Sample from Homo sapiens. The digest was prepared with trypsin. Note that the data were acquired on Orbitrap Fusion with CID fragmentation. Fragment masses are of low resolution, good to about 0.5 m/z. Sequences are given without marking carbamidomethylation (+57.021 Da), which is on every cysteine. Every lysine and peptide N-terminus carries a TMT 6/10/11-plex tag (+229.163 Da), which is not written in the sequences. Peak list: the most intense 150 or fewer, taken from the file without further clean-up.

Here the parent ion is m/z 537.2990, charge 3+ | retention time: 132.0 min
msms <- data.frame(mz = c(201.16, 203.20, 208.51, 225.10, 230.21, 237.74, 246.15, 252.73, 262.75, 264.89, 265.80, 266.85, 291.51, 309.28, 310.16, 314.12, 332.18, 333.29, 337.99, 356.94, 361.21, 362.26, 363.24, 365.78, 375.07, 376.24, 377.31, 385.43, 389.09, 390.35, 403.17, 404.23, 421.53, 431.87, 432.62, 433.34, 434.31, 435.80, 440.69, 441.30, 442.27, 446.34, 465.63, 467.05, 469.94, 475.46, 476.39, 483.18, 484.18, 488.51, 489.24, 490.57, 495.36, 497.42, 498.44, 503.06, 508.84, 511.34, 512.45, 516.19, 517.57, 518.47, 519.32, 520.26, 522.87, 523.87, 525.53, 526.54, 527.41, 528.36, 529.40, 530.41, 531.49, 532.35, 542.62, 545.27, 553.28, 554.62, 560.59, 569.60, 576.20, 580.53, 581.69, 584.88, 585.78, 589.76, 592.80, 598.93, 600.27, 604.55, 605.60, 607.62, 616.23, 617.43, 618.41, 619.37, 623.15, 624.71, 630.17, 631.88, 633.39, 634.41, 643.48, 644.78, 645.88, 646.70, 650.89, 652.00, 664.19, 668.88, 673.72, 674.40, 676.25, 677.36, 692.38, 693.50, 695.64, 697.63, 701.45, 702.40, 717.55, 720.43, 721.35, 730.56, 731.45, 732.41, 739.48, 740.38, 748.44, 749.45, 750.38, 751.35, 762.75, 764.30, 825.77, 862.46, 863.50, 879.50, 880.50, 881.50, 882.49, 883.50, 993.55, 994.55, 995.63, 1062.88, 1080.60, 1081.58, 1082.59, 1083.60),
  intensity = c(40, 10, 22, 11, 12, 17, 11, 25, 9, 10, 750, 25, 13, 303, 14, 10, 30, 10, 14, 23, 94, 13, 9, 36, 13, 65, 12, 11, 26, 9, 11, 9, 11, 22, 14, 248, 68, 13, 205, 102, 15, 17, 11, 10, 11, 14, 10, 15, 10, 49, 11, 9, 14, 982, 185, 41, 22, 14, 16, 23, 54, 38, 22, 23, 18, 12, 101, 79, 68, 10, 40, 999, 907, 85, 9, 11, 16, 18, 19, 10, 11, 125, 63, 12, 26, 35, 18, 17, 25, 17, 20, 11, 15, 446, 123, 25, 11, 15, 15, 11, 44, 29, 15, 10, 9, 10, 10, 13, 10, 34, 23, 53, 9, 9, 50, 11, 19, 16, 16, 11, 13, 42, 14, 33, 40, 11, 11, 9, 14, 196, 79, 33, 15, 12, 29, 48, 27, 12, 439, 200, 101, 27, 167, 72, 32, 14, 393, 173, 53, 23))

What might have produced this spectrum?
MPSFGMLSPGK (confident)

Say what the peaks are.
376.24 = y1, 433.34 = y2, 530.41 = y3, 265.80 = y3++, 617.43 = y4, 309.28 = y4++, 730.56 = y5, 365.78 = y5++, 361.21 = b1, 692.38 = b4, 749.45 = b5, 880.50 = b6, 440.69 = b6++, 993.55 = b7, 497.42 = b7++, 1080.60 = b8, 674.40 = b4-H2O, 731.45 = b5-H2O, 862.46 = b6-H2O, 580.53 = b9-H2O++, 362.26 = b1 iso1, 377.31 = y1 iso1, 434.31 = y2 iso1, 618.41 = y4 iso1, 693.50 = b4 iso1, 732.41 = b5-H2O iso1, 750.38 = b5 iso1, 863.50 = b6-H2O iso1, 881.50 = b6 iso1, 994.55 = b7 iso1, 1081.58 = b8 iso1

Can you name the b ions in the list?
b1, b4, b5, b6, b7 and b8.

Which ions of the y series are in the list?
y1, y2, y3, y4 and y5.